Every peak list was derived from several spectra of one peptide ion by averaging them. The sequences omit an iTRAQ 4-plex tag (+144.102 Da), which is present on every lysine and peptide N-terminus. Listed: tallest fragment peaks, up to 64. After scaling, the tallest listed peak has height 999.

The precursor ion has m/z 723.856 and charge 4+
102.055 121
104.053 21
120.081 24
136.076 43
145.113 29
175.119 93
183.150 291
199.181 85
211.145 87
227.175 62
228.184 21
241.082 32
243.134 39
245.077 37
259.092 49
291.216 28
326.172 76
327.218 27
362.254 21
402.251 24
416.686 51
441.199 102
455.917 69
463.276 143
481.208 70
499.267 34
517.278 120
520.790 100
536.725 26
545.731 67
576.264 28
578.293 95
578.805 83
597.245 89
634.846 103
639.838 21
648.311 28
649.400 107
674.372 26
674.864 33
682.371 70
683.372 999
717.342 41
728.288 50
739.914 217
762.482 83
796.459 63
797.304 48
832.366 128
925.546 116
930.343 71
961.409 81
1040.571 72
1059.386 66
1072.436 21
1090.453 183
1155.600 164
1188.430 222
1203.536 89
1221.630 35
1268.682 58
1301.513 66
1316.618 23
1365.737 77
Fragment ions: 175.119 is y1 +R | 649.400 is y4 +AMK | 762.482 is y5 +L | 925.546 is y6 +Y | 463.276 is y6++ | 1040.571 is y7 +D | 520.790 is y7++ | 1155.600 is y8 +D | 1268.682 is y9 +I | 634.846 is y9++ | 1365.737 is y10 +P | 683.372 is y10++ | 455.917 is y10+++ | 739.914 is y11++ +L | 796.459 is y12++ +L | 402.251 is b3 +SLG | 517.278 is b4 +D | 648.311 is b5 +M | 930.343 is b7 +S[+79.9663]D | 1059.386 is b8 +E | 1188.430 is b9 +E | 1301.513 is b10 +L | 674.372 is y10-H2O++ | 674.864 is y10-NH3++ | 327.218 is b2-H2O | 499.267 is b4-H2O | 717.342 is b6-H3PO4 | 797.304 is b6-H2O | 832.366 is b7-H3PO4 | 961.409 is b8-H3PO4 | 1090.453 is b9-H3PO4 | 1203.536 is b10-H3PO4 | 1316.618 is b11-H3PO4 | 183.150 is int. LP-CO | 199.181 is int. LL-CO | 211.145 is int. LP | 227.175 is int. LL | 241.082 is int. EE-H2O | 243.134 is int. EL | 245.077 is int. DE | 259.092 is int. EE | 326.172 is int. PID | 441.199 is int. PIDD | 102.055 is imm. E | 104.053 is imm. M | 136.076 is imm. Y | 145.113 is tag ion
What it could be:
1. SLGDMS[+79.9663]DEELLLPIDDYLAMKR [60%]
2. S[+79.9663]LGDMSDEELLLPIDDYLAMKR [35%]
Species: Mus musculus

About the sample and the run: Taxon: Mus musculus. The fragmentation method was HCD.